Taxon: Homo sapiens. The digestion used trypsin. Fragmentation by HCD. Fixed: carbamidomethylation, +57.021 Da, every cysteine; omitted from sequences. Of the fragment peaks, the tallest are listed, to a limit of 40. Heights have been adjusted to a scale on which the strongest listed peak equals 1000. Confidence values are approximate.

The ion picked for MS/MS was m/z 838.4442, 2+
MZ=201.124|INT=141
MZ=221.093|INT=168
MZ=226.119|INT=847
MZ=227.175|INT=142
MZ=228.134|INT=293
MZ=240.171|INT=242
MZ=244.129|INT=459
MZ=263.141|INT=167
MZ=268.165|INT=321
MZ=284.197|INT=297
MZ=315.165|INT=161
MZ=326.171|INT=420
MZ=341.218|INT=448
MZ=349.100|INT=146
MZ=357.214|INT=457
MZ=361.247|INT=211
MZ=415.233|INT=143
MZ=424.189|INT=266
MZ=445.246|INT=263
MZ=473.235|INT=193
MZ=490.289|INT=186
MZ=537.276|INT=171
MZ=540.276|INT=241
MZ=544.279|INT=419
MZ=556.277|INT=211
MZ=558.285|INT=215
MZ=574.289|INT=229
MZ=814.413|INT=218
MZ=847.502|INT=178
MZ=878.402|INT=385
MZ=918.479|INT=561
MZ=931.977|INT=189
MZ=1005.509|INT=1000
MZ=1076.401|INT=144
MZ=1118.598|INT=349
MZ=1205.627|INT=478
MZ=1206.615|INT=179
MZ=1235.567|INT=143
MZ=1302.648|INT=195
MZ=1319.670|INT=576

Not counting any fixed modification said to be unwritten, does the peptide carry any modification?
Yep: carbamylation on the N-terminus.

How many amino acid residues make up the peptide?
Length: 15 residues.

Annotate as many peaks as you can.
  361.247 y3 +TLK
  490.289 y4 +E
  918.479 y8
  1005.509 y9 +S
  1118.598 y10 +L
  1205.627 y11 +S
  1319.670 y12 +N
  244.129 b2 +[Carbamyl]-SI
  357.214 b3 +L
  558.285 b5 +NS
  1302.648 y12-NH3
  226.119 b2-H2O
  540.276 b5-H2O
  201.124 internal SL
  227.175 internal IL
  228.134 internal LN
  315.165 internal LNS
  341.218 internal ILN

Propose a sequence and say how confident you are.
[Carbamyl]-SILNSLSGEELETLK (firm)

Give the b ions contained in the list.
b2, b3 and b5.

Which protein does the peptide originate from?
Protein FAM114A2 (FAM114A2, Q9NRY5), residues 266 to 280.

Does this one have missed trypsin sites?
No site was missed.

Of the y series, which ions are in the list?
y3, y4, y8, y9, y10, y11 and y12.